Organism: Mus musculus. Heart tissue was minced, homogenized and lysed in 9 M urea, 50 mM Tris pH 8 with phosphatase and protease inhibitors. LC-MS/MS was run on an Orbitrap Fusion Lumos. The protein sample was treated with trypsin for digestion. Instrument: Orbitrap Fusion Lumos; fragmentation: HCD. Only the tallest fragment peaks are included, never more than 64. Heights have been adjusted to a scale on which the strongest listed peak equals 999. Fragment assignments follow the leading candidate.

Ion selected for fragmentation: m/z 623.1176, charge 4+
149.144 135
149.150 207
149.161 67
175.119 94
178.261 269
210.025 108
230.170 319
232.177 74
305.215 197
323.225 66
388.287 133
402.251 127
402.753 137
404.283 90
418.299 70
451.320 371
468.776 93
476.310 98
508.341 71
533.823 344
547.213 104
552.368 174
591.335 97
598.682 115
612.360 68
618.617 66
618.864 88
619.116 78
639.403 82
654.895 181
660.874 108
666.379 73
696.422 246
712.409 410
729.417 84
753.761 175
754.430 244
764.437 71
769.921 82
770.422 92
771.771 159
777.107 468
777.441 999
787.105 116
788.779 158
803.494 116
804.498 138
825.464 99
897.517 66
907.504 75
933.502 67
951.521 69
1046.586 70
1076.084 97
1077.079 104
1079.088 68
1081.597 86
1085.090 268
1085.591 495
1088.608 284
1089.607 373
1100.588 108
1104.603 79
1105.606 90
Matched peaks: 451.320 = y1 | 552.368 = y2 | 639.403 = y3 | 696.422 = y4 | 825.464 = y5 | 654.895 = y9²⁺ | 712.409 = y10²⁺ | 769.921 = y11²⁺ | 404.283 = b1 | 476.310 = b3²⁺ | 533.823 = b4²⁺ | 591.335 = b5²⁺ | 897.517 = b10²⁺ | 598.682 = b10³⁺ | 660.874 = b6-NH3²⁺ | 618.617 = precursor-H2O⁴⁺ | 618.864 = precursor-NH3⁴⁺ | 305.215 = tag ion | 619.116 = precursor-NH3⁴⁺ isotope | 770.422 = y11²⁺ isotope
Best hit: (+304.21)-VK(+304.21)DDDRITLEGSTK(+304.21)
How sure: 0.99
Not ruled out: none close
Formula: C89[13C]21H188N22[15N]6O35; Monoisotopic mass: 2488.4319 Da; Precursor mass error: +3.8 ppm; Explained intensity: 30%; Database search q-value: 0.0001; From protein: Sodium channel regulatory subunit beta-4 (Scn4b, Q7M729); Species: Mus musculus; Precursor neutral mass: 2488.441 Da